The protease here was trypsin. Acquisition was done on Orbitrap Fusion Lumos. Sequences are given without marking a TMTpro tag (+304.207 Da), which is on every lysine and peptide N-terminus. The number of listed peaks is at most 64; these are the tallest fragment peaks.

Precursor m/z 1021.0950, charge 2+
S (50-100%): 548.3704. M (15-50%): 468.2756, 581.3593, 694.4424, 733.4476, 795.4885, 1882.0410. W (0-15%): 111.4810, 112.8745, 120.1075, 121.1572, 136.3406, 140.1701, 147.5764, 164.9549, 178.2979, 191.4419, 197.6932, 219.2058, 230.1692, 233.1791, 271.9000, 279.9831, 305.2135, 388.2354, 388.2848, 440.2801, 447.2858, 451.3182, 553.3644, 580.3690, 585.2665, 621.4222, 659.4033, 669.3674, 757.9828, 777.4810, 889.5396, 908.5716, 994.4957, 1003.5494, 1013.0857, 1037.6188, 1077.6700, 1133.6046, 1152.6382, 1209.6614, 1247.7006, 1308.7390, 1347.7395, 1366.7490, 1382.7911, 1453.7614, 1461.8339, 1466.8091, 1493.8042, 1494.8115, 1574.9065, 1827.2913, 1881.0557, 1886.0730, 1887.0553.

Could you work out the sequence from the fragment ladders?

Neutral precursor mass: 2040.175 Da, from m/z 1021.0950 at charge 2+.

The y ions, taken from the C-terminus, build up from water plus a proton (19.018):
y1 451.3182: +432.3004 = K(+304.21)
y2 548.3704: +97.0522 = P
y4 733.4476: +185.0772 = tentatively A + N, or G + Q, order unknown
y? 889.5396: +156.0920 = tentatively R, or G + V, order unknown
y? 1133.6046: +244.0650 = tentatively D + E, order unknown
y? 1347.7395: +214.1349 = tentatively L/I + T, order unknown
Last y ion to MH+: 693.44 = a stretch of undetermined residues

The b-ion series, read from the N-terminus, with a start of 1.007 (one proton):
b1 468.2756: +467.2683 = Y with the terminal +304.21
b2 581.3593: +113.0837 = L/I
b3 694.4424: +113.0831 = L/I
b4 795.4885: +101.0461 = T
b5 908.5716: +113.0831 = L/I
b6 1037.6188: +129.0472 = E
b7 1152.6382: +115.0194 = a mass that would fit D
b8 1209.6614: +57.0232 = G
b9 1308.7390: +99.0776 = V
b11 1493.8042: +185.0652 = tentatively A + N, or G + Q, order unknown
Step from the last b ion to MH+ less water: 529.37 = tentatively K(+304.21) + P, order unknown

Result: YLLTLE{115.0194}GV{185.0652}PK, incomplete where a mass is shown. I and L are not distinguished.

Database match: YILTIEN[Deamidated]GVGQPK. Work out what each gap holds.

115.0194 Da is N[Deamidated], whose residues add up to 115.027.
185.0652 Da is GQ, whose residues add up to 185.080.
Whole peptide: calculated 2040.175 Da, measured 2040.175.

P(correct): 0.99
Labelled peaks: 305.2135: tag ion; 440.2801: a1; 451.3182: y1; 468.2756: b1; 548.3704: y2; 553.3644: a2; 581.3593: b2; 659.4033: y3-NH3; 694.4424: b3; 733.4476: y4; 777.4810: b4-H2O; 795.4885: b4; 889.5396: y6; 908.5716: b5; 1037.6188: b6; 1133.6046: y8; 1152.6382: b7; 1209.6614: b8; 1308.7390: b9; 1347.7395: y10; 1493.8042: b11